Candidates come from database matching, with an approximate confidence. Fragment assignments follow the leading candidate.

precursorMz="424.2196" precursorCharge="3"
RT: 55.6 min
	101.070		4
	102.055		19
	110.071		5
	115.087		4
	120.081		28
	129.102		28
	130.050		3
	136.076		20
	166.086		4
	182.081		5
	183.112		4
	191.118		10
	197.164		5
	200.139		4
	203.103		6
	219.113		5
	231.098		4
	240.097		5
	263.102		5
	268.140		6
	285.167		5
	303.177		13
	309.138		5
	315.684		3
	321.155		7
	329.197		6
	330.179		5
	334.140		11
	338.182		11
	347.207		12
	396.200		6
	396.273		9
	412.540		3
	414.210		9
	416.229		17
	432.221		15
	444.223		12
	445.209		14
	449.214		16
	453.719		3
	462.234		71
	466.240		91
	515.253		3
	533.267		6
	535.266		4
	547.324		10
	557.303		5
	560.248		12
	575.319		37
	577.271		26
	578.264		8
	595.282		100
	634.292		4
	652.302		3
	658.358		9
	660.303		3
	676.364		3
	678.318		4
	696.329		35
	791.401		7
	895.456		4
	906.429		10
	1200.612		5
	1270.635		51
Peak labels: 182.081 -> y1 +Y, 338.182 -> y2 +R, 466.240 -> y3 +Q, 595.282 -> y4 +E, 696.329 -> y5 +T, 200.139 -> b2 +KA, 347.207 -> b3 +F, 462.234 -> b4 +D, 575.319 -> b5 +L, 676.364 -> b6 +T, 321.155 -> y2-NH3, 449.214 -> y3-NH3, 577.271 -> y4-H2O, 678.318 -> y5-H2O, 791.401 -> y6-H2O, 906.429 -> y7-H2O, 453.719 -> y7-H2O^2, 183.112 -> b2-NH3, 329.197 -> b3-H2O, 330.179 -> b3-NH3, 444.223 -> b4-H2O, 445.209 -> b4-NH3, 557.303 -> b5-H2O, 658.358 -> b6-H2O, 547.324 -> a5, 1270.635 -> parent, 191.118 -> int AF-CO, 203.103 -> int TE-CO, 219.113 -> int AF, 231.098 -> int TE, 263.102 -> int FD, 285.167 -> int QR, 334.140 -> int AFD, 396.200 -> int EQR-H2O, 414.210 -> int EQR, 515.253 -> int TEQR, 101.070 -> Q immonium, 102.055 -> E immonium, 120.081 -> F immonium, 136.076 -> Y immonium
Putative peptide: KAFDLTEQRY [near certain, 99%]
Cleavages seen: 8 of 9
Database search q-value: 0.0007
Neutral mass: 1269.637 Da
Stretches of unproven order: K1-A2

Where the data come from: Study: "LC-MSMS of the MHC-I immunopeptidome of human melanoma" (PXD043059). This sample is of Homo sapiens origin. Digestion: none; peptides measured without protease treatment. The mass spectrometer was orbitrap.